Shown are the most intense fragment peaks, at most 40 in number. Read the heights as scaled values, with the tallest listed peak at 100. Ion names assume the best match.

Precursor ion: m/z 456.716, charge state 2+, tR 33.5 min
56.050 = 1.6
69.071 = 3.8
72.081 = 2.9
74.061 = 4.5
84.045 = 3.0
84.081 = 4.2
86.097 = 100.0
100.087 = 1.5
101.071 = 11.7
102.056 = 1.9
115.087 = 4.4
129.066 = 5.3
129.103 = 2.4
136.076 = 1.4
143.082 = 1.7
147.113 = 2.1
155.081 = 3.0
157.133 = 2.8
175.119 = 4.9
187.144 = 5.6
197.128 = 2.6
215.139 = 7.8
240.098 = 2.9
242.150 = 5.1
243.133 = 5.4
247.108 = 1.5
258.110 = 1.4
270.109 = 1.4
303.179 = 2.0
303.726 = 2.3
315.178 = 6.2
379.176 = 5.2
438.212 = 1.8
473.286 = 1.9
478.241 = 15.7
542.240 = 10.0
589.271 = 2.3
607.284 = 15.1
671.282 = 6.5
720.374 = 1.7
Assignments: 84.05 [E-H2O immonium] | 86.10 [L/I immonium] | 101.07 [a2] | 102.06 [E immonium] | 129.07 [b2] | 136.08 [Y immonium] | 175.12 [y1] | 215.14 [int. IE-CO] | 242.15 [b3] | 243.13 [int. IE] | 315.18 [y3-CH4SO] | 379.18 [y3] | 478.24 [y4-CH4SO] | 542.24 [y4] | 607.28 [y5-CH4SO] | 671.28 [y5]
Proposed peptide: GAIEYGM(+15.99)R, probability 99%
Intensity explained: 77%
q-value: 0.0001
Source protein: Aspartyl/glutamyl-tRNA(Asn/Gln) amidotransferase subunit B (gatB, A0ABN9YS00)
Position in protein: 57-64
Protein's organism: Fructobacillus tropaeoli
Measured neutral mass: 911.417 Da
Order not fixed by the main ion series: G1-A2, G6-M7

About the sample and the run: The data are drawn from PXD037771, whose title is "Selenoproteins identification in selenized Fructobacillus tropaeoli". Sample: Fructobacillus tropaeoli. Sample details: strain: CRL 2034; material: cell-free extract; medium: MRSf; time: 24 h growth; extract: size-exclusion chromatography selenium peak fraction, trypsin digest. The enzyme used for digestion was trypsin. Which instrument and fragmentation? Q Exactive HF and HCD.